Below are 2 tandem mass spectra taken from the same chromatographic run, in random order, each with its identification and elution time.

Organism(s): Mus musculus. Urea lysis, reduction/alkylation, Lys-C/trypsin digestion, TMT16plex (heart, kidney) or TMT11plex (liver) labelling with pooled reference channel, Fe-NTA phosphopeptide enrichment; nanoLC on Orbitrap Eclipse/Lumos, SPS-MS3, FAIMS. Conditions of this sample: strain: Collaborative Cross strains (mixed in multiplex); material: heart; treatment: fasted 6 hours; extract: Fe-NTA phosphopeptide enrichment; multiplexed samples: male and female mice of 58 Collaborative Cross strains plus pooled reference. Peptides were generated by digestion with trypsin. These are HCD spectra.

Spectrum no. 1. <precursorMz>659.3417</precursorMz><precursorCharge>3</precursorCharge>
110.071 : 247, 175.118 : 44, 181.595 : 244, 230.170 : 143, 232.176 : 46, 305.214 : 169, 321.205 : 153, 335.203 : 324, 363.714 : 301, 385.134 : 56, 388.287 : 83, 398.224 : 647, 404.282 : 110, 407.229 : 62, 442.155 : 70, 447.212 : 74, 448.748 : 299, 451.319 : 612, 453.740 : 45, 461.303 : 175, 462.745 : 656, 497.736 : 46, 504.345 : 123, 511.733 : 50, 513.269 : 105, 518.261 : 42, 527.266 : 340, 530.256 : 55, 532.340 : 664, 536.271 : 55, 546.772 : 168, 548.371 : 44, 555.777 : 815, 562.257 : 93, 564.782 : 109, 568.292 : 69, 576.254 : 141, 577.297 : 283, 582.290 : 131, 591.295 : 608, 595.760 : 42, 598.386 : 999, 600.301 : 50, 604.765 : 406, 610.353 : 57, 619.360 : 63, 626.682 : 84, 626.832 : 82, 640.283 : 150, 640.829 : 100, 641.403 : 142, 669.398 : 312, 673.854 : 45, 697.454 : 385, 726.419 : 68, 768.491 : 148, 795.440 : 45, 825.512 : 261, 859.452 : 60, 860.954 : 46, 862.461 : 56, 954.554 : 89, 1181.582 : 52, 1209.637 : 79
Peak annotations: 451.319: y1+ +K[TMTpro], 598.386: y2+ +F, 697.454: y3+ +V, 768.491: y4+ +A, 825.512: y5+ +G, 954.554: y6+ +E, 404.282: b1+ +[TMTpro]-V, 461.303: b2+ +G, 532.340: b3+ +A, 669.398: b4+ +H, 335.203: b4++, 726.419: b5+ +G, 363.714: b5++, 447.212: b6++ +S[Phospho], 511.733: b7++ +E, 576.254: b8++ +E, 604.765: b9++ +G, 640.283: b10++ +A, 1209.637: y9-H3PO4+, 673.854: y10-H3PO4++, 795.440: b6-H3PO4+, 398.224: b6-H3PO4++, 462.745: b7-H3PO4++, 527.266: b8-H3PO4++, 555.777: b9-H3PO4++, 595.760: b9-H2O++, 1181.582: b10-H3PO4+, 591.295: b10-H3PO4++, 640.829: b11-H3PO4++, 504.345: a3+, 641.403: a4+, 626.682: precursor-H3PO4+++, 110.071: imm(H), 305.214: tag ion
Ranked matches:
  [TMTpro]-VGAHGS[Phospho]EEGAVFK[TMTpro] (confident)
Recorded at 54.1 min

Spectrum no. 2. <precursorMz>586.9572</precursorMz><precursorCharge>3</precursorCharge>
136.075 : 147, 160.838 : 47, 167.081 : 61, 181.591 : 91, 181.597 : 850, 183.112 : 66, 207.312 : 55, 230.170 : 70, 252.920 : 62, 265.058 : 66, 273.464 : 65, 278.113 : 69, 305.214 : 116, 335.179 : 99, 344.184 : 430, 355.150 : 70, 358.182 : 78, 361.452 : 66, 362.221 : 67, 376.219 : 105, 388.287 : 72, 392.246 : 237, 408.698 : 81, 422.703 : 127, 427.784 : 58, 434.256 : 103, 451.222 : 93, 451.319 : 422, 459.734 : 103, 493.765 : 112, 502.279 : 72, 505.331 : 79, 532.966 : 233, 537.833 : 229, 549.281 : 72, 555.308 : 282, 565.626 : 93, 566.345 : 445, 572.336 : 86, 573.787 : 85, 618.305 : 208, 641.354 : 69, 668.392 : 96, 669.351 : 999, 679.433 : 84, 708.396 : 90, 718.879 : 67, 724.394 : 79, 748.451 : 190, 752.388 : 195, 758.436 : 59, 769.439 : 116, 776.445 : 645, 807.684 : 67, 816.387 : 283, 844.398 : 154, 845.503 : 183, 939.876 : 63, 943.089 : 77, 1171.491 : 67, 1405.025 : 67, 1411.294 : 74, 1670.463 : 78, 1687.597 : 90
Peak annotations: 451.319: y1+ +K[TMTpro], 566.345: y2+ +D, 679.433: y3+ +L, 392.246: b1+ +[TMTpro]-S, 555.308: b2+ +Y, 669.351: b3+ +N, 816.387: b4+ +M[Oxidation], 748.451: y4-H3PO4+, 845.503: y5-H3PO4+, 752.388: b4-CH4SO+, 641.354: a3+, 565.626: precursor-CH4SO+++, 136.075: imm(Y), 305.214: tag ion
Ranked matches:
  [TMTpro]-SYNM[Oxidation]PS[Phospho]LDK[TMTpro] (confident)
Recorded at 46.7 min